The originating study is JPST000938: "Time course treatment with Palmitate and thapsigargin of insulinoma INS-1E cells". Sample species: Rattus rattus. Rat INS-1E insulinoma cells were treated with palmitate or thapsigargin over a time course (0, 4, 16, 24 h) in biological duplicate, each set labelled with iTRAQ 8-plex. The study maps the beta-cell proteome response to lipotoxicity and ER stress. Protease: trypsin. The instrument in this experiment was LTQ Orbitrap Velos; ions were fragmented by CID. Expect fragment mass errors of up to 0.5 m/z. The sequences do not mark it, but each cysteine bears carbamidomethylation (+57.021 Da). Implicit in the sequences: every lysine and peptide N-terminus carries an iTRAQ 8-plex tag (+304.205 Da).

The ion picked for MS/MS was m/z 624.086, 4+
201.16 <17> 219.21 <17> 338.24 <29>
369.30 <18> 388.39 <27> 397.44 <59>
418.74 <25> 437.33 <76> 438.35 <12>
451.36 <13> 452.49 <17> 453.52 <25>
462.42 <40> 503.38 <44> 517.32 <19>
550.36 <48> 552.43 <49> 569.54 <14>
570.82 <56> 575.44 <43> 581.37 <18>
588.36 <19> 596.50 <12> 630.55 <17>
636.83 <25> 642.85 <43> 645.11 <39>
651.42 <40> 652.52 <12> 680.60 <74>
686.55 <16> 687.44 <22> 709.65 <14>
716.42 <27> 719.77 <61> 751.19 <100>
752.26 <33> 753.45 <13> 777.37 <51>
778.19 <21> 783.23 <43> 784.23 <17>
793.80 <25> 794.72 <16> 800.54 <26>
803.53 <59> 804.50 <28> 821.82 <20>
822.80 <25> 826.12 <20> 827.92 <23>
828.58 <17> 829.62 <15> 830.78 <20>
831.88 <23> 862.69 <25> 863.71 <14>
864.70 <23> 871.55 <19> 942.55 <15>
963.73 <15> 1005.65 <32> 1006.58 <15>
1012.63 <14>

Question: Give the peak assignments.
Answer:
mz,ion
338.24,y2 +YR
437.33,y3 +V
219.21,y3(2+)
550.36,y4 +I
651.42,y5 +T
369.30,b1(2+) +K
462.42,b3(2+) +VS
575.44,b5(2+) +PE
719.77,b8(2+) +SSD
777.37,b9(2+) +D
827.92,b10(2+) +T
871.55,b11(2+) +S
963.73,b13-H2O(2+)
438.35,y3 M+1
652.52,y5 M+1

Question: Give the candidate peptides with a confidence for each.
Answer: KVSPESSDDTSTTIVYR
Estimated probability: 0.99
Other contenders: none

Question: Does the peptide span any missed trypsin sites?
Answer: n = 1; after K1.

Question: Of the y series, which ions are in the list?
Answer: y2, y3, y4 and y5.

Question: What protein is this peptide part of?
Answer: Isoform 2 of Glutaminase kidney isoform, mitochondrial (Gls, P13264-2, Rattus norvegicus), residues 579 to 595.

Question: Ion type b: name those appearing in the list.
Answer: b1, b3, b5, b8, b9, b10 and b11.